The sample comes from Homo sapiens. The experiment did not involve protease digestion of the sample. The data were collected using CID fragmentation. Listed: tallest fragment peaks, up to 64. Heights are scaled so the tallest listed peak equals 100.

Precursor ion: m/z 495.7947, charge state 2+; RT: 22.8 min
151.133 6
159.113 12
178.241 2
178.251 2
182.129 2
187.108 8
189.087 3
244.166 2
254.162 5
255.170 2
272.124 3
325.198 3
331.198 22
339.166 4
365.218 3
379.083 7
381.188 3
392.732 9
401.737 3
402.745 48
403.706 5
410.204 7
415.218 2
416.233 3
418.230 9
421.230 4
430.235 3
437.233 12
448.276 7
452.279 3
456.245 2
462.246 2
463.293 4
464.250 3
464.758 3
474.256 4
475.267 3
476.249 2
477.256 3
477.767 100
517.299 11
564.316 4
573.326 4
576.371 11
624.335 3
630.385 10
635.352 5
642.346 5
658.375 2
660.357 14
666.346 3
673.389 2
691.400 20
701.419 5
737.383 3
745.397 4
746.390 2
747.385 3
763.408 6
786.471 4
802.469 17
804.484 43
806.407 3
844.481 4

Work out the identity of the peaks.
448.276 is y4; 576.371 is y5 +K; 691.400 is y6 +D; 804.484 is y7 +L; 402.745 is y7++; 452.279 is y8++ +V; 187.108 is b2 +SV; 415.218 is b4 +LD; 844.481 is b8; 673.389 is y6-H2O; 786.471 is y7-H2O; 159.113 is a2

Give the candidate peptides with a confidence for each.
#1 SVLDKSLTK (very high)

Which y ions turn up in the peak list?
y4, y5, y6, y7 and y8.

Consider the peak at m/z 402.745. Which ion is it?
The peak at m/z 402.745 is assigned to y7++, which represents the last 7 residues (LDKSLTK), charge 2+.

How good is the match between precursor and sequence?
That is an error of -0.9 ppm, since the calculated m/z is 495.7951.

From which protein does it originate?
Probable helicase with zinc finger domain (HELZ, P42694), residues 445 to 453.